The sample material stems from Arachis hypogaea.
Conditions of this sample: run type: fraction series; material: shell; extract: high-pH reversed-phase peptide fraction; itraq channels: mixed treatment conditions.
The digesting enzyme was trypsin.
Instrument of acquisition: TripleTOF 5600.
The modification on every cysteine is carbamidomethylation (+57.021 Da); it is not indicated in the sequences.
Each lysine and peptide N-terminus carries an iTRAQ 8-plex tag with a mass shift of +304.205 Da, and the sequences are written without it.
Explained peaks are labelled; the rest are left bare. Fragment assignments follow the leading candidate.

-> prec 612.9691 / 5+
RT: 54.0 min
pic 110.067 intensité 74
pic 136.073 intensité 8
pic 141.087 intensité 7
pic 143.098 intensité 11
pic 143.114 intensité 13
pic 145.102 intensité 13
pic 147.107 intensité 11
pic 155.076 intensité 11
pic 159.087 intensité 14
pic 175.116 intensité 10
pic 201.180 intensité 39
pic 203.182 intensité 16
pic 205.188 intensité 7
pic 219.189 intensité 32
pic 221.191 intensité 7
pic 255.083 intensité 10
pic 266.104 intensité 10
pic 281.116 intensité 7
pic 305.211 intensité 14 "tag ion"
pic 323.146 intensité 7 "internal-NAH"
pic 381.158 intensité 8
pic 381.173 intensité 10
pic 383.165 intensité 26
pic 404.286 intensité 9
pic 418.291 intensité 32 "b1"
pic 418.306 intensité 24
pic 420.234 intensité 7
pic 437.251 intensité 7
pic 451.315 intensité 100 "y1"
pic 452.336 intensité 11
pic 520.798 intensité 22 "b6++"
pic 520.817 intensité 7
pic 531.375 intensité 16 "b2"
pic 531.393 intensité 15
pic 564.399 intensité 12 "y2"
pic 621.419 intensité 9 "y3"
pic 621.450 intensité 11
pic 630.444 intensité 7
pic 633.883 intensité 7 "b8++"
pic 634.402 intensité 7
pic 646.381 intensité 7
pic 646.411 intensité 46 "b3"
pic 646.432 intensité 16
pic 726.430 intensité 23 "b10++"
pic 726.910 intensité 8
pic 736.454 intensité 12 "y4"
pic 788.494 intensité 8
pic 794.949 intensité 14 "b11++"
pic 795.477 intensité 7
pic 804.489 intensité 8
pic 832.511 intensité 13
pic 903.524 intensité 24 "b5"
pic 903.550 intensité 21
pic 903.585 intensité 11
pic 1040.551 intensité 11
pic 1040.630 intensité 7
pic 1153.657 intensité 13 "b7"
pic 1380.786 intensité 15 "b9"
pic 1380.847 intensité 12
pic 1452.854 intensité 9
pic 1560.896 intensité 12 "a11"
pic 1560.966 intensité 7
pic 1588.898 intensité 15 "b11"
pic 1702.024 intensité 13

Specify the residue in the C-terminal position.
K, lysine.

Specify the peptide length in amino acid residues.
It contains 23 residues.

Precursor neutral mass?
Result 3059.809 Da; calc: (m/z − 1.00728) × 5.

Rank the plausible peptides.
ILDWAHIINAHIISGPGIVDGLK [0.99]

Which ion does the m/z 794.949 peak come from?
m/z 794.949 = b11++; the first 11 residues (ILDWAHIINAH), charge 2+.

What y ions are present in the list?
y1, y2, y3 and y4.